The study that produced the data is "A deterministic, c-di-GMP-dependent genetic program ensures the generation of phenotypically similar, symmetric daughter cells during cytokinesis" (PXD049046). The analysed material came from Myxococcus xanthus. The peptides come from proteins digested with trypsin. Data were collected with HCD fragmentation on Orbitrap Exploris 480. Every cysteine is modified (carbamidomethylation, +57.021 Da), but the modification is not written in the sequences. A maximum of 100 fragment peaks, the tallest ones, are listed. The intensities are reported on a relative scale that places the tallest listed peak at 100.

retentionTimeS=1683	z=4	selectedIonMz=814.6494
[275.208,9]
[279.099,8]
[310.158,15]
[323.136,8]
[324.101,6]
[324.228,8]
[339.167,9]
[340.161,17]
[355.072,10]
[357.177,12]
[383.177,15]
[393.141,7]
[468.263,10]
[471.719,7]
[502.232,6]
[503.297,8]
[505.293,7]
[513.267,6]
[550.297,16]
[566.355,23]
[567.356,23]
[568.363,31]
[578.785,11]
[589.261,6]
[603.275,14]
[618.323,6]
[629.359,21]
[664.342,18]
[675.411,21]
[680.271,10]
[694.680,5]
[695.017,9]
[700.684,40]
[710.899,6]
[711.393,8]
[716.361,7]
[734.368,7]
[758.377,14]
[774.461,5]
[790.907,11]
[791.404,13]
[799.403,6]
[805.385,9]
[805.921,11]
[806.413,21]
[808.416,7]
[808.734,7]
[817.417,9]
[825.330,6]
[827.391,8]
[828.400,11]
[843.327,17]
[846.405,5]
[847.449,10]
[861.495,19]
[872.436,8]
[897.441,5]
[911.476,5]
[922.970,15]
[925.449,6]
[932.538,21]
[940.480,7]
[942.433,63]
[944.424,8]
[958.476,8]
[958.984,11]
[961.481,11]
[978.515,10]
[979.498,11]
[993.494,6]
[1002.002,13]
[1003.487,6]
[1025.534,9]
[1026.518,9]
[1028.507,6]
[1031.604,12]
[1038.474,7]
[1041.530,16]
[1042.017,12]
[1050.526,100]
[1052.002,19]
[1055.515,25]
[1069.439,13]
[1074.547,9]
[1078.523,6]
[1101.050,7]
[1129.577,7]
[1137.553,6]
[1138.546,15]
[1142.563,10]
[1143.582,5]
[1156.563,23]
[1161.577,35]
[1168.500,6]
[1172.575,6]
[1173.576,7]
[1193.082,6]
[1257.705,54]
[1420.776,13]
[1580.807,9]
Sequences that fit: {"NPQPINYDLTPSATYCYPEVASVGLTEKK": "98%"}
Modifications: only the fixed ones
Calculated mass: 3254.5805 Da
Explained intensity: 56%
Bond coverage: 22 of 28
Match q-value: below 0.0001
Residues the ladder does not order: N1-Q3, P18-E19, G24-L25, T26-E27
Assignments: 275.208 = y2, 505.293 = y4, 675.411 = y6, 774.461 = y7, 861.495 = y8, 932.538 = y9, 1031.604 = y10, 1257.705 = y12, 629.359 = y12(2+), 1420.776 = y13, 710.899 = y13(2+), 1580.807 = y14, 790.907 = y14(2+), 872.436 = y15(2+), 922.970 = y16(2+), 958.476 = y17(2+), 1002.002 = y18(2+), 1050.526 = y19(2+), 700.684 = y19(3+), 1101.050 = y20(2+), 734.368 = y20(3+), 940.480 = y25(3+), 340.161 = b3, 550.297 = b5, 664.342 = b6, 827.391 = b7, 942.433 = b8, 1055.515 = b9, 1156.563 = b10, 993.494 = y18-NH3(2+), 1041.530 = y19-H2O(2+), 1042.017 = y19-NH3(2+), 323.136 = b3-NH3, 1038.474 = b9-NH3, 1138.546 = b10-H2O, 279.099 = YD internal, 324.101 = YC internal, 357.177 = TPSA internal, 393.141 = NYD internal, 603.275 = PINYD internal, 680.271 = PSATYC internal, 716.361 = PINYDL internal, 791.404 = y14(2+) 13C, 958.984 = y17(2+) 13C